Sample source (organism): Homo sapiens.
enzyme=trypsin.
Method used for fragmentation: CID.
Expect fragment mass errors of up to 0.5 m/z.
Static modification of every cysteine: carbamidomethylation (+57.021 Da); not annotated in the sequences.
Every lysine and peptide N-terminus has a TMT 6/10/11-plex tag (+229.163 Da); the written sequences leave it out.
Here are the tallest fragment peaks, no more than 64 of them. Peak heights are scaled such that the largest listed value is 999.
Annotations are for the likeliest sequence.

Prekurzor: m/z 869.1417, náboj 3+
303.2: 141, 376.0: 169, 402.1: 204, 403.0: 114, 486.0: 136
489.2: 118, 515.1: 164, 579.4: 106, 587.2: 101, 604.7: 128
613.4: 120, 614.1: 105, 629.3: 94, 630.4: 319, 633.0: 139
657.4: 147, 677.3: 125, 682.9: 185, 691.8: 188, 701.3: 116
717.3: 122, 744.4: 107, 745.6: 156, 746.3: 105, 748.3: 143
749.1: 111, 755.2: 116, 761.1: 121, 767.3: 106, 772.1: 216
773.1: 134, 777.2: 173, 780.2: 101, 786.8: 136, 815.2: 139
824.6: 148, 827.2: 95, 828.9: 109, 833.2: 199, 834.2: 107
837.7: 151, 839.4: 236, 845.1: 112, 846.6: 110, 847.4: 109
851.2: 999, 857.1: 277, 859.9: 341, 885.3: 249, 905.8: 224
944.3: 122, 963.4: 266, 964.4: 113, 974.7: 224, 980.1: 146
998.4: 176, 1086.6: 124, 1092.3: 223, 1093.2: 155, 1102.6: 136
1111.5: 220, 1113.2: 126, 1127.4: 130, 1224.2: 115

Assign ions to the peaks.
y2	303.2
y3	402.1
y4	515.1
y5	630.4
b10++	657.4
b4	701.3
b12-H2O++ or y13++	748.3
b5-NH3	755.2
b5	772.1
b5 isotope	773.1
y6	777.2
b6	885.3
y8	963.4
y8 isotope	964.4
b7	998.4
y9	1092.3
y9 isotope	1093.2
b18++	1102.6
b8	1111.5

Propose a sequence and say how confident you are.
FNPLALLLDSSLEGEFDLVQR, confident, 99%

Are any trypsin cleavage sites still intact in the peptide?
No missed sites.

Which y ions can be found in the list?
y2, y3, y4, y5, y6, y8 and y9.